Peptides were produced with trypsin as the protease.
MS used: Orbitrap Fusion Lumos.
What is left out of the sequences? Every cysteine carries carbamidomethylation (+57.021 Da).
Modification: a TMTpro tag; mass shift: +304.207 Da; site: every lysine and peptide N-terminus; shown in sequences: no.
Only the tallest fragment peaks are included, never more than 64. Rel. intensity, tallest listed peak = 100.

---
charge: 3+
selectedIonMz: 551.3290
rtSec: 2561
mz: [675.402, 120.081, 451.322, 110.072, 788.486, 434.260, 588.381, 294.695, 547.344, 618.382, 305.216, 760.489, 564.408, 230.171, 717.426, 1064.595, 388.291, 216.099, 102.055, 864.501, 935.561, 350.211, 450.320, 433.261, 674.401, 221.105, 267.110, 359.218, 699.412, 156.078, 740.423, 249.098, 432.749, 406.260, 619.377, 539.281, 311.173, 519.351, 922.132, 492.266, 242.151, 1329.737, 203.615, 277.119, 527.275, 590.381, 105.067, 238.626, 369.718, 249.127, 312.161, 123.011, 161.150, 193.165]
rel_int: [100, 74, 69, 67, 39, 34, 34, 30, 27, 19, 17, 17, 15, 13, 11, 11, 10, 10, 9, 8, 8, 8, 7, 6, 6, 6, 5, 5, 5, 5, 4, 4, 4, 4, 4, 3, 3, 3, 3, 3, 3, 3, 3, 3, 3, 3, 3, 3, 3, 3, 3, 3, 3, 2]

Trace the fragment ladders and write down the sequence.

From precursor m/z 551.3290 and charge 3+, the neutral mass comes to 1650.965 Da.

Beginning at water plus a proton (19.018), read the y ions from the C-terminus:
y1 451.322: +432.304 = K(+304.21)
y2 588.381: +137.059 = H
y3 717.426: +129.045 = E
y4 864.501: +147.075 = F
Intact peptide (MH+) less the final y ion: 787.47 = a stretch that the mass alone does not identify

b ladder as read from the N-terminus, with a proton (1.007) as the base:
b1 434.260: +433.253 = E with the terminal +304.21
b2 547.344: +113.084 = L/I
b3 618.382: +71.038 = A
b4 675.402: +57.020 = G
b5 788.486: +113.084 = L/I
b6 935.561: +147.075 = F
b7 1064.595: +129.034 = E
From the final b ion to the whole peptide (MH+ minus water): 569.37 = a gap consistent with H + K(+304.21)

The matched peptide is ELAGLFEHK, calculated mass 1650.959 Da. The masses do not tell L from I, so that choice is not read from the ladders.

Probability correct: 99%
Fragment assignments: 102.055 -> imm(E), 110.072 -> imm(H), 120.081 -> imm(F), 242.151 -> LAG internal, 249.098 -> EH-H2O internal, 267.110 -> EH internal, 277.119 -> FE internal, 294.695 -> y2^2+, 305.216 -> cleaved tag, 350.211 -> y3-H2O^2+, 359.218 -> y3^2+, 406.260 -> a1, 432.749 -> y4^2+, 434.260 -> b1, 451.322 -> y1, 519.351 -> a2, 547.344 -> b2, 588.381 -> y2, 590.381 -> a3, 618.382 -> b3, 675.402 -> b4, 699.412 -> y3-H2O, 717.426 -> y3, 760.489 -> a5, 788.486 -> b5, 864.501 -> y4, 935.561 -> b6, 1064.595 -> b7